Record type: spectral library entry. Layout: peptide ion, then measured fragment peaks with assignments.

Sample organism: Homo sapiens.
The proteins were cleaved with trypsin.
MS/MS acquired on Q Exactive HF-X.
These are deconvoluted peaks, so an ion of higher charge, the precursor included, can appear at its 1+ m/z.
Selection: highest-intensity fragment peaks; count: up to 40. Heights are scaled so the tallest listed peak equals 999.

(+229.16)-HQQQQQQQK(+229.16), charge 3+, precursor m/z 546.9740
101.071 212 imm Q
102.132 50
110.072 95 imm H
159.065 56
175.119 89
213.406 41
213.414 999
230.171 360 whole tag
239.114 40
240.099 198
248.148 40 b2(2+)
257.125 53 int QQ
299.675 51
339.235 45 a1
351.130 48
353.698 69
367.230 306 b1
376.208 90 b4(2+)
376.276 386 y1
376.709 107
402.839 65
402.858 40
428.419 40
435.810 40
440.738 70
487.308 50 y2-17
495.289 302 b2
504.336 326 y2
512.316 110
515.334 308
536.357 41
595.354 111 a3
615.369 99 y3-17
623.348 527 b3
632.395 149 y3
640.375 113
743.428 89 y4-17
751.408 74 b4
1097.984 42
1415.122 49
Match probability: 0.99

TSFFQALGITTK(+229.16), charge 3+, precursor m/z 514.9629
101.071 96 imm Q
110.071 146
116.071 80
120.081 854 imm F
125.107 129
143.118 215 int LG-28
161.092 160 a2
165.102 68
171.113 87 int LG
175.108 102
189.087 82 b2
200.103 90 int QA
207.113 87
207.186 65
230.170 409 whole tag
258.671 67
267.149 117
276.135 281 int FQ
291.102 127
318.145 128 b3-18
336.156 57 b3
347.172 146 int FQA
376.276 799 y1
414.292 56
423.202 65 int FFQ
444.267 78
446.271 112
458.303 60
464.191 59
477.324 747 y2
542.351 189
578.372 999 y3
586.341 115
587.344 153
670.380 133
687.389 182
688.392 224
748.479 163 y5
801.476 79
807.367 77
Match probability: 0.99

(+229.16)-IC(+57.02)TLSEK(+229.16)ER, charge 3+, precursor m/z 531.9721
102.055 35 imm E
110.071 71
112.087 42 imm R-17
116.071 31
120.081 68
133.043 27 imm C(cam)
158.092 56 y1-17
175.119 318 y1
230.170 361 whole tag
232.140 69
303.694 27
315.259 72 a1
343.254 86 b1
376.276 68
414.291 35
429.266 27
433.297 30
487.308 28
503.285 37 b2
515.338 57
604.332 57 b3
637.303 99
661.420 40 y3
784.339 28
888.506 37
904.490 140
907.501 111
1044.708 42
1048.628 27
1062.615 999
1062.720 122
1251.655 76 y8
1281.649 27
1283.666 53
1361.757 34
1364.739 41
1391.798 27 a8
1419.782 37 b8
1421.759 28
1437.783 536
Match probability: 0.98

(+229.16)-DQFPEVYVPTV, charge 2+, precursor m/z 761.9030
110.071 504
120.081 309 imm F
136.076 992 imm Y
171.113 442 int PT-28
175.119 359
199.108 700 int PT
213.073 178
219.134 410 y2
227.103 207 int PE
229.118 105 int EV
230.170 925 whole tag
248.180 397
316.186 802 y3
343.254 118
345.197 191 b1
358.228 129
376.275 292
447.315 102
471.313 156
473.256 399 b2
557.325 114
584.397 133
592.329 301 a3
620.324 751 b3
651.394 230
677.409 173
701.371 105
741.446 257
788.478 195
846.419 999 b5
917.492 220 a6
945.488 751 b6
952.581 122
1041.498 128
1080.554 125 a7
1108.551 365 b7
1255.716 275
1367.741 100
1386.665 108
1522.867 272
Match probability: 0.99

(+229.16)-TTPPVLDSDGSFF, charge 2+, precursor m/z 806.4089
110.071 100
120.081 999 imm F
136.076 96
166.086 102 y1
203.066 112 int DS
207.113 112
229.119 124 int LD
230.170 536 whole tag
284.124 302
313.155 148 y2
331.218 160 b1
376.276 359
388.239 93
432.266 621 b2
489.360 169
501.324 166 a3
522.292 115 int PPVLD
529.319 417 b3
531.262 103
588.429 89
624.376 100
626.371 285 b4
650.391 170
676.406 115
697.445 242 a5
725.440 826 b5
735.497 132
737.419 98
761.458 106
785.459 75
787.476 155
811.473 73
813.491 88
838.524 140 b6
924.560 80
953.553 74 b7
954.554 130
962.422 83
1076.470 206
1189.554 107
Match probability: 0.99